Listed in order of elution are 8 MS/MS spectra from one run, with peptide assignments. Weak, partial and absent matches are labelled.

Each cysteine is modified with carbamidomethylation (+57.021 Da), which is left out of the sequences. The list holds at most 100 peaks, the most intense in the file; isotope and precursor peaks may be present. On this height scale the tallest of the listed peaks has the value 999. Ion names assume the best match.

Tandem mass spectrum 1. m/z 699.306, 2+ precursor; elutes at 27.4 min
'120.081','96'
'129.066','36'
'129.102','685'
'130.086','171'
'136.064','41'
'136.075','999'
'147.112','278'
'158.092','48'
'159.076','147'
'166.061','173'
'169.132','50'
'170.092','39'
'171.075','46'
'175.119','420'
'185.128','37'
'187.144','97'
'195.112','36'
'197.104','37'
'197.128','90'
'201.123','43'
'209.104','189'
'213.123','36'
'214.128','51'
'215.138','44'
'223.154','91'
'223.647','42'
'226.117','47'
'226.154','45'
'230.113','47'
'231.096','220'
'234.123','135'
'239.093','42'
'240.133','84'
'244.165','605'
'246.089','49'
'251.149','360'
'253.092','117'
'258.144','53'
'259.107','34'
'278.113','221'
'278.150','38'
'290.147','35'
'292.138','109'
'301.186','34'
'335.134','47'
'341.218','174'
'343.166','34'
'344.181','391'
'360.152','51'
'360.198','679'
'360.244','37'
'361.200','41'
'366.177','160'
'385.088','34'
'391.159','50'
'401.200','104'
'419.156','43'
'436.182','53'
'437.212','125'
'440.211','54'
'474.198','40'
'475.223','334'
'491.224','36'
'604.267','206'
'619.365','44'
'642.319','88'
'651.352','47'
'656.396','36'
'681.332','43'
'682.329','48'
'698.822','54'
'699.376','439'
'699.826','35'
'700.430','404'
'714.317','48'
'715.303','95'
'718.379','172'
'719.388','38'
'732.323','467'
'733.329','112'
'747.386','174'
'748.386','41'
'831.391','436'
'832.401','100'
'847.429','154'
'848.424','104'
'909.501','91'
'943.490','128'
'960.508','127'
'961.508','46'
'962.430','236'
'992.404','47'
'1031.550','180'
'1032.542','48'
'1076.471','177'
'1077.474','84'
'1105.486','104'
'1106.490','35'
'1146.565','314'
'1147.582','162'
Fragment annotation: y1 175.119, y3 360.198, y4 475.223, y5 604.267, y6 732.323, y7 831.391, y8 962.430, y9 1076.471, b2 159.076, b4 436.182, y1-NH3 158.092, y6-H2O 714.317, y6-NH3 715.303, b4-NH3 419.156, int GYN 335.134, Y immonium 136.075, y3 13C 361.200, y6 13C 733.329, y7 13C 832.401, y9 13C 1077.474
Rank 1: TGYNMVQEN[Deamidated]GQR
Estimated confidence: near certain
Alternative assignments: -
Modifications: deamidation on N9 | Elemental formula: C56H88N18O22S | Share of listed intensity explained: 34%

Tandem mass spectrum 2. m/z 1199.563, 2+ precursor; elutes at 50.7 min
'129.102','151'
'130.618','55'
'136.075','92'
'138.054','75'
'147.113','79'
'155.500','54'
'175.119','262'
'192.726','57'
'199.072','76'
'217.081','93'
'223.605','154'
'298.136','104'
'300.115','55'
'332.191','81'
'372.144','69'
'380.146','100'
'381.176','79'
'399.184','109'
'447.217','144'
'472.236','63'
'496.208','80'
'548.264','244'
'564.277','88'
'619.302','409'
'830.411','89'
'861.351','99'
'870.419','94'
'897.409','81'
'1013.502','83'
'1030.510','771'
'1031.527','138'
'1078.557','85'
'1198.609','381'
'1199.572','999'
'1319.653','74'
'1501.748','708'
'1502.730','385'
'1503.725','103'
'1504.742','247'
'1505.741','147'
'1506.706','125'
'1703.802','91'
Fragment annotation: y1 147.113, y3 332.191, y4 447.217, y5 548.264, y6 619.302, y10 1030.510, y15 1501.748, b2 217.081, y1-H2O 129.102, b2-H2O 199.072, b3-H2O 298.136, b4-H2O 399.184, int TDY 380.146, int PSSSL 472.236, Y immonium 136.075
Rank 1: ESVTDYTTPSSSLPNTVATN[Deamidated]NAK
Estimated confidence: very likely
Alternative assignments: -
Modifications: deamidation on N20 | Elemental formula: C100H160N26O42 | Share of listed intensity explained: 43%

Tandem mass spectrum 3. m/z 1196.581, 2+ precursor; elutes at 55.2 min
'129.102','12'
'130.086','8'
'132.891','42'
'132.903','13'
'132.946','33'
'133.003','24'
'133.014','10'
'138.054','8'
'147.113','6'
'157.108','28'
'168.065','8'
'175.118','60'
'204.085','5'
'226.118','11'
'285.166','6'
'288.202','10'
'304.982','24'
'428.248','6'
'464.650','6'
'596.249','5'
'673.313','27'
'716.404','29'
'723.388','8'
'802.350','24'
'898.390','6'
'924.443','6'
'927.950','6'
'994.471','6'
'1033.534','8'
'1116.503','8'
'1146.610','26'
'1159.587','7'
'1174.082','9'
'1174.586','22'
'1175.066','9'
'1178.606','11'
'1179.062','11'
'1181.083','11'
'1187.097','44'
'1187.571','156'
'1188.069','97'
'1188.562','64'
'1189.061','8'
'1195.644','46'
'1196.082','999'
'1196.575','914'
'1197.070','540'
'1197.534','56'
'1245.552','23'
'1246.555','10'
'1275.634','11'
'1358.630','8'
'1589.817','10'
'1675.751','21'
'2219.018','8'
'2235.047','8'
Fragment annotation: y1 175.118, y6 716.404, y9 1033.534, y10 1146.610, y11 1275.634, y14 1589.817, y16 2+ 924.443, y19 2235.047, b2 285.166, b5 673.313, b6 802.350, b9 1116.503, b10 1245.552, b11 1358.630, b14 1675.751, y1-H2O 157.108, precursor-H2O 2+ 1187.097, precursor-NH3 2+ 1187.571, precursor 2+ 1196.082, int VQSL 428.248, precursor-NH3 2+ 13C 1188.069, precursor-NH3 2+ 13C2 1188.562, precursor-NH3 2+ 13C3 1189.061, precursor 2+ 13C 1196.575, precursor 2+ 13C2 1197.070, b10 13C 1246.555
Rank 1: RQQMEEQSVELSTEVQSLNR picked at isotope +1
Estimated confidence: near certain
Alternative assignments: -
Modifications: none | Elemental formula: C96H163N31O38S | Share of listed intensity explained: 88%

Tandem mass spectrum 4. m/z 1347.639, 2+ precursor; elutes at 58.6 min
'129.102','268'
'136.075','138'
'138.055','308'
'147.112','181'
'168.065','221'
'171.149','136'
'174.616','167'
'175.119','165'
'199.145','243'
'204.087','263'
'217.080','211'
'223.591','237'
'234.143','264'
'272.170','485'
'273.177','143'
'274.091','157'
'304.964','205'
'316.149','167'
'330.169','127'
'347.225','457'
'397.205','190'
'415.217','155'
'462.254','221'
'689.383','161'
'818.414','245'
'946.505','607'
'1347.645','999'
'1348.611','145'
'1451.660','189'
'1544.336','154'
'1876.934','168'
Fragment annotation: y1 147.112, y2 234.143, y3 347.225, y4 462.254, y6 689.383, y7 818.414, y8 946.505, y16 1876.934, b2 199.145, b4 415.217, y1-H2O 129.102, b4-H2O 397.205, a2 171.149, int SE 217.080, int VSE 316.149
Rank 1: VVSEICETENQEETVKENLDLSK picked at isotope +1
Estimated confidence: very likely
Alternative assignments: -
Modifications: only the fixed ones | Elemental formula: C111H185N29O46S | Share of listed intensity explained: 47%

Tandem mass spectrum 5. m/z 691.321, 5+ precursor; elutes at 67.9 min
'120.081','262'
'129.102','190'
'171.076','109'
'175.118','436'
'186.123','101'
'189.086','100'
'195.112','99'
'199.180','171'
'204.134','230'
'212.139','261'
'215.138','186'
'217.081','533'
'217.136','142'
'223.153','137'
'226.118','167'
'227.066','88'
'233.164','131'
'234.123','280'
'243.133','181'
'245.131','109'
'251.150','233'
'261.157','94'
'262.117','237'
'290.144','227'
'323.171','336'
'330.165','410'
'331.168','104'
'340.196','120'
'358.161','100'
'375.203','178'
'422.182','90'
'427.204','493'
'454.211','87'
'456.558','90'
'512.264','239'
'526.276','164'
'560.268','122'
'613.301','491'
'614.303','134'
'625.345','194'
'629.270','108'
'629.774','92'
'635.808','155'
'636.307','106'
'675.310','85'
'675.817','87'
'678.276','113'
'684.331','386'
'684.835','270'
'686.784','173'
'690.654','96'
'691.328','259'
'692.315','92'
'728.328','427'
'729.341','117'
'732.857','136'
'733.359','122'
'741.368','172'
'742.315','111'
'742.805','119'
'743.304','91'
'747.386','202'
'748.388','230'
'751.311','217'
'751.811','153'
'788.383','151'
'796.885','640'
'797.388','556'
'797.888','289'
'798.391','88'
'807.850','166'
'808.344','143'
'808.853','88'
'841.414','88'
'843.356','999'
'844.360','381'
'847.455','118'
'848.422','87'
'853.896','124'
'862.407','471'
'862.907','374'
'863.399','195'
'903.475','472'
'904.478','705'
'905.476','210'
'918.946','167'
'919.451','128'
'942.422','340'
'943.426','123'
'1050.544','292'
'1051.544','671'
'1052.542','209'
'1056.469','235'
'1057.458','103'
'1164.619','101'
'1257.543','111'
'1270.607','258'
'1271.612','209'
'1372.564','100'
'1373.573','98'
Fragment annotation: y1 175.118, y2 290.144, y3 427.204, y4 526.276, y5 613.301, y6 728.328, y7 843.356, y7 2+ 422.182, y8 942.422, y9 1056.469, y11 1257.543, y11 2+ 629.270, y12 1372.564, y12 2+ 686.784, y13 2+ 751.311, y14 2+ 807.850, b2 262.117, b3 375.203, b4 512.264, b5 625.345, b7 841.414, b11 1270.607, b11 2+ 635.808, b12 2+ 684.331, b12 3+ 456.558, b13 2+ 732.857, b14 2+ 796.885, b15 2+ 862.407, b16 2+ 918.946, y12-NH3 2+ 678.276, y13-NH3 2+ 742.805, b12-NH3 2+ 675.817, b14-NH3 2+ 788.383, b15-NH3 2+ 853.896, a2 234.123, precursor 4+ 863.399, int TD-CO 189.086, int PP 195.112, int LT 215.138, int TD 217.081, int ML-CO 217.136, int LH-CO 223.153, int PQ 226.118, int FL-CO 233.164, int LE 243.133, int ML 245.131, int LH 251.150, int FL 261.157, int PPQ 323.171, int LTD 330.165, int LED 358.161, int PPQM 454.211, F immonium 120.081, int LTD 13C 331.168, y5 13C 614.303, y11 2+ 13C 629.774, b11 2+ 13C 636.307, b12 2+ 13C 684.835, b13 2+ 13C 733.359, y13-NH3 2+ 13C 743.304, y13 2+ 13C 751.811, b14 2+ 13C 797.388, b14 2+ 13C2 797.888, b14 2+ 13C3 798.391, y14 2+ 13C 808.344, y14 2+ 13C2 808.853, y7 13C 844.360, b15 2+ 13C 862.907, b16 2+ 13C 919.451, y8 13C 943.426, b11 13C 1271.612, y12 13C 1373.573
Rank 1: NFLHLTDKDGEPPQMLLEDSNNVDDSVHDR picked at isotope +2
Estimated confidence: near certain
Alternative assignments: -
Modifications: none | Elemental formula: C145H224N42O54S | Share of listed intensity explained: 74%

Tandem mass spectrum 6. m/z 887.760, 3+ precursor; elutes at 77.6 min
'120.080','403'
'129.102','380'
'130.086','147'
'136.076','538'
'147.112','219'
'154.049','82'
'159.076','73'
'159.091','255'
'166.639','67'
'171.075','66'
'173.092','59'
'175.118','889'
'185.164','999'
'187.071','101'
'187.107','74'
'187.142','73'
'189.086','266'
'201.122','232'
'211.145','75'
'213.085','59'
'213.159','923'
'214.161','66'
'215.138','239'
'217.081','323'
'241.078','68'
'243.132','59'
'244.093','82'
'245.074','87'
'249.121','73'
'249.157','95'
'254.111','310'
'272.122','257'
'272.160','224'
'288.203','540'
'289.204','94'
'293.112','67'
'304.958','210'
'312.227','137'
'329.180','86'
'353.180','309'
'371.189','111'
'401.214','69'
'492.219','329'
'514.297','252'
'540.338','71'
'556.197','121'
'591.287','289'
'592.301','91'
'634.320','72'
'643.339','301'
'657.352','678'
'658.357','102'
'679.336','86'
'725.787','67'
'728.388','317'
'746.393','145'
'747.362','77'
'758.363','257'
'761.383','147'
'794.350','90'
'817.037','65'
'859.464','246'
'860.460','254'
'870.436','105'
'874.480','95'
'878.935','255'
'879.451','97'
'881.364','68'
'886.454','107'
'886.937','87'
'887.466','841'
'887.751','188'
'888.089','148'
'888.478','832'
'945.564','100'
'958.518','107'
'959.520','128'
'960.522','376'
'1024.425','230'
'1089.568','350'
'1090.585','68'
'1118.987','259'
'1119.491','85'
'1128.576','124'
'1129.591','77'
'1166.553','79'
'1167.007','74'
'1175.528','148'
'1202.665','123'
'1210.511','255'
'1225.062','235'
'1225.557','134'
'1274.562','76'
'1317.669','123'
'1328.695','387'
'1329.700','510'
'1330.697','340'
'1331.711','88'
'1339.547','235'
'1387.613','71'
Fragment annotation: y1 175.118, y3 401.214, y4 514.297, y5 643.339, y6 758.363, y9 1128.576, y19 2+ 1118.987, y20 2+ 1175.528, y21 2+ 1225.062, b2 213.159, b3 312.227, b5 540.338, y20-NH3 2+ 1167.007, a2 185.164, b2 13C 214.161, y19 2+ 13C 1119.491, y21 2+ 13C 1225.557
Rank 1: LVVLDEELEGVSPDELKDELPER with a calcium ion in place of two protons (+37.947 Da) (unlocalised)
Estimated confidence: toss-up
Alternative assignments: -

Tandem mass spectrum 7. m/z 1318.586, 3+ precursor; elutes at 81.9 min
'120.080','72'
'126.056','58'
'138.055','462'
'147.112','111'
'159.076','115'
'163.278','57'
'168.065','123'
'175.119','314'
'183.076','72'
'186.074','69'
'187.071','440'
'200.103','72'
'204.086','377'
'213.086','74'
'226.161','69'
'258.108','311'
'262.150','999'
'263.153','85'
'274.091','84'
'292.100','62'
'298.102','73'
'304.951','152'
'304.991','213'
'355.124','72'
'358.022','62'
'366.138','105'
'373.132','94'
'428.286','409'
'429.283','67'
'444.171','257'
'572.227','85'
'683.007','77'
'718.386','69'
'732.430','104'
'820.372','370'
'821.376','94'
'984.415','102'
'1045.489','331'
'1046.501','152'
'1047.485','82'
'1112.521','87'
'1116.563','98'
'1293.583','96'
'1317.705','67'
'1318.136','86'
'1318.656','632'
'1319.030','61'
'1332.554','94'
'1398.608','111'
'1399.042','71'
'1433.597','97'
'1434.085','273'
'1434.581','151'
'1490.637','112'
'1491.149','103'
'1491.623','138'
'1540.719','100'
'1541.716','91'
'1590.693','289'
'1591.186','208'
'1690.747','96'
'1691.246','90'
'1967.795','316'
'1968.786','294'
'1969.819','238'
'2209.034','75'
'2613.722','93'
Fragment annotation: y1 175.119, y2 262.150, y8 820.372, y10 1045.489, y18 1967.795, y18 2+ 984.415, y23 2+ 1332.554, y25 2+ 1433.597, b2 187.071, b3 258.108, b4 373.132, b5 444.171, b6 572.227, b4-H2O 355.124, a2 159.076, int AQ 200.103, y2 13C 263.153, y8 13C 821.376, y10 13C 1046.501, y18 13C 1968.786
Rank 1: GEADAQSITVLAMWMIEHPGHEDEEEPQPSSTADSR picked at isotope +3
Estimated confidence: very likely
Alternative assignments: -
Modifications: none | Elemental formula: C165H252N46O63S2 | Share of listed intensity explained: 42%

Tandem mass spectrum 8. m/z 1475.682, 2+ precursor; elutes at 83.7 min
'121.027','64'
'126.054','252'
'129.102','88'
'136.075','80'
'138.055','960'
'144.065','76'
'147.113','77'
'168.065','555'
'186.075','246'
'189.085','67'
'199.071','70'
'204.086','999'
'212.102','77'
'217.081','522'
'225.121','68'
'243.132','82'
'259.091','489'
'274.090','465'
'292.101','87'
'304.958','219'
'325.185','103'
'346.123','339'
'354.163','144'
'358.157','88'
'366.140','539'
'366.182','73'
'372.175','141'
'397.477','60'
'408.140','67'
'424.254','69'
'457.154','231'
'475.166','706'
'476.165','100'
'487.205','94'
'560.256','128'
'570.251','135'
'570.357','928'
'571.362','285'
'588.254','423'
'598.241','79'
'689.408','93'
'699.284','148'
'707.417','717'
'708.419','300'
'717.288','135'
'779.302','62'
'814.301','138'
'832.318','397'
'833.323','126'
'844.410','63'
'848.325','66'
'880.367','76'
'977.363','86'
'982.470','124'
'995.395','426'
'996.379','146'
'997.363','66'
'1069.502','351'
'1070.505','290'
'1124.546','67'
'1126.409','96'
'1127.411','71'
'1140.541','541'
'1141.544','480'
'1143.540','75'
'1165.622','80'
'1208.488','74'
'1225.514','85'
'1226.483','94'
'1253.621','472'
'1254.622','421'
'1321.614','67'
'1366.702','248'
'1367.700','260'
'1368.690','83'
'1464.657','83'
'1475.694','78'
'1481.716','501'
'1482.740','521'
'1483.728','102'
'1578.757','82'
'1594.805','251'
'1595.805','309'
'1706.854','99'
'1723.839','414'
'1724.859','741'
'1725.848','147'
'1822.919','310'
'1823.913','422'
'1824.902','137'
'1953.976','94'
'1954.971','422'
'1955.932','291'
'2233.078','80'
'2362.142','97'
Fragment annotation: y1 147.113, y5 570.357, y6 707.417, y8 982.470, y9 1069.502, y10 1140.541, y11 1253.621, y12 1366.702, y13 1481.716, y14 1594.805, y15 1723.839, y16 1822.919, y17 1953.976, b2 217.081, b3 346.123, b4 475.166, b5 588.254, b6 717.288, b7 832.318, b8 995.395, b9 1126.409, y1-H2O 129.102, y15-NH3 1706.854, b2-H2O 199.071, b4-H2O 457.154, b6-H2O 699.284, b7-H2O 814.301, b8-H2O 977.363, a2 189.085, a5 560.256, int PN 212.102, int EL-H2O 225.121, int EL 243.132, int EE 259.091, int PNI 325.185, int EEL-H2O 354.163, int LED 358.157, int EEL 372.175, int EDY 408.140, int PNIV 424.254, Y immonium 136.075, b4 13C 476.165, y5 13C 571.362, y6 13C 708.419, b7 13C 833.323, y9 13C 1070.505, b9 13C 1127.411, y10 13C 1141.544, y11 13C 1254.622, y12 13C 1367.700, y14 13C 1595.805, y16 13C 1823.913, y16 13C2 1824.902, y17 13C 1954.971
Rank 1: SEEELEDYMVEIDILASCDHPNIVK picked at isotope +2
Estimated confidence: near certain
Alternative assignments: -
Modifications: only the fixed ones | Elemental formula: C126H198N30O47S2 | Share of listed intensity explained: 63%

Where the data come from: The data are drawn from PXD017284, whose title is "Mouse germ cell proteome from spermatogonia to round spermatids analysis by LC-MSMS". Sample organism: Mus musculus. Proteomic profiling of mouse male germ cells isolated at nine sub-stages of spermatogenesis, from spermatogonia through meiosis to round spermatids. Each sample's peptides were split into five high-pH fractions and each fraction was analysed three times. Sample details: material: male germ cells; fraction: fraction 1. Cleavage enzyme: trypsin. The spectra come from Q Exactive HF, and fragmentation was by HCD.